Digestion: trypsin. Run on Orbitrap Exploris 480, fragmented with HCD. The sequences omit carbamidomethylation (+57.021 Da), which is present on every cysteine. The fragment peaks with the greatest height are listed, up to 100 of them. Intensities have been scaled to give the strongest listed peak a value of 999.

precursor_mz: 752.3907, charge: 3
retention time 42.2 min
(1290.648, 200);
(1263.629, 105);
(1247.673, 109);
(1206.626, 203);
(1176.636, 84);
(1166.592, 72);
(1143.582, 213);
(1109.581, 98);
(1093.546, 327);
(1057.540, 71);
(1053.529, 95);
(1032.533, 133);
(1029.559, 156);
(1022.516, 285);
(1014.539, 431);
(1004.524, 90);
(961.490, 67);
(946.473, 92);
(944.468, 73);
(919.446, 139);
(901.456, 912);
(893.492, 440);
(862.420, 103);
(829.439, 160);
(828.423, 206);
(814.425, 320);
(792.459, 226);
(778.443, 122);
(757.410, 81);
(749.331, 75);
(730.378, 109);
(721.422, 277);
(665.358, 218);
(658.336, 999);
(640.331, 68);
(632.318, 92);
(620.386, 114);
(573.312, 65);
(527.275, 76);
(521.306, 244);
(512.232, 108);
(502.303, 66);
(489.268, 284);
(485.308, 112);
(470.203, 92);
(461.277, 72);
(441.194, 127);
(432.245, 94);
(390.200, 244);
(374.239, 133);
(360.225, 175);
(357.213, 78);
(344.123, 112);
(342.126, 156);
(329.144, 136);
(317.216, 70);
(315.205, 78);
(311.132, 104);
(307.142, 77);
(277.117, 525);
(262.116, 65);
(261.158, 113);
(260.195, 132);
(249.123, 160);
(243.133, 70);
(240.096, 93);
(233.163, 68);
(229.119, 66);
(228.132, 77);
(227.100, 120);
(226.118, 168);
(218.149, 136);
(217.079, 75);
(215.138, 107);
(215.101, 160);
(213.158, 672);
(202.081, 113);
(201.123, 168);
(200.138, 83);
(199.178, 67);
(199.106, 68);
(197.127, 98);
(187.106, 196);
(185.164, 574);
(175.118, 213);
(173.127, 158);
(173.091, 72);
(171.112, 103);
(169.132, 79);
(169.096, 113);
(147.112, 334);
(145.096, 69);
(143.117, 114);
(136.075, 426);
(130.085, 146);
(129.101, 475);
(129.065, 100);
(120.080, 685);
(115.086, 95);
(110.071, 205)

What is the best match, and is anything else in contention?
VDNYKELGLNSETATVFNLK (prob. 0.99)

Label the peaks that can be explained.
ion	m/z
Imm-F	120.08
y1-H2O+	129.10
y1-NH3+	130.09
Imm-Y	136.08
y1+	147.11
a2+	187.11
b2+	215.10
y2+	260.20
y4++	261.16
b3-H2O+	311.13
b3+	329.14
y3-NH3+	357.21
y3+	374.24
y4+	521.31
y6+	721.42
y7+	792.46
b7+	862.42
b8+	919.45
y9-H2O+	1004.52
b9+	1032.53
y10+	1109.58
Probable second peptide in the scan: VLFEISGVPEDVAK, 2+, precursor 751.91. Ions: b2+ 213.16, y2+ 218.15, y3+ 317.22, b3+ 360.23, y4+ 432.25, b4+ 489.27, y6+ 658.34, y7+ 757.41, y8+ 814.43, y9+ 901.46, y10+ 1014.54, y11+ 1143.58, y12+ 1290.65